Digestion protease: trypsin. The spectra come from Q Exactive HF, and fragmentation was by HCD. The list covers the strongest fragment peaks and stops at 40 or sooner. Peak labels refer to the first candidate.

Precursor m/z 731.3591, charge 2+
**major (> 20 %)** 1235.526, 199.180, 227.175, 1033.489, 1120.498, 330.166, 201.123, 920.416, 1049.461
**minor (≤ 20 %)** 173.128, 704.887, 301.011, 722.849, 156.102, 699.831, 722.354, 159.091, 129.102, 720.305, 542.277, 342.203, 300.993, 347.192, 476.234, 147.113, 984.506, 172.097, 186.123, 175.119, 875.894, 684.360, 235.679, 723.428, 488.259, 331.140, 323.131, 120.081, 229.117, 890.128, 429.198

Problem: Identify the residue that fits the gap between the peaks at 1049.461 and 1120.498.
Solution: Gap of 71.037 observed, consistent with residue mass 71.037 for alanine (A).

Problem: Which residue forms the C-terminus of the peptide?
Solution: Lysine, written K.

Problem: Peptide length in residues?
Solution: It contains 12 residues.

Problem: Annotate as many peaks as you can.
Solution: 129.102 [y1-H2O], 147.113 [y1], 199.180 [a2], 201.123 [int ID-CO], 227.175 [b2], 229.117 [int ID], 330.166 [y3-NH3], 342.203 [b3], 347.192 [y3], 429.198 [int IDAE], 476.234 [y4], 542.277 [b5], 720.305 [y6], 920.416 [y7], 1049.461 [y8], 1120.498 [y9], 1235.526 [y10]

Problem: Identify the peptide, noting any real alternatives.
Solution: IIDAEK(lac)DEEAEK
Posterior probability: 0.90
Alternative assignments: none

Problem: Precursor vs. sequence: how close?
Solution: Since the calculated m/z is 731.3514, the error works out to +10.5 ppm.

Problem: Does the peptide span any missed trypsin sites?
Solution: No missed sites.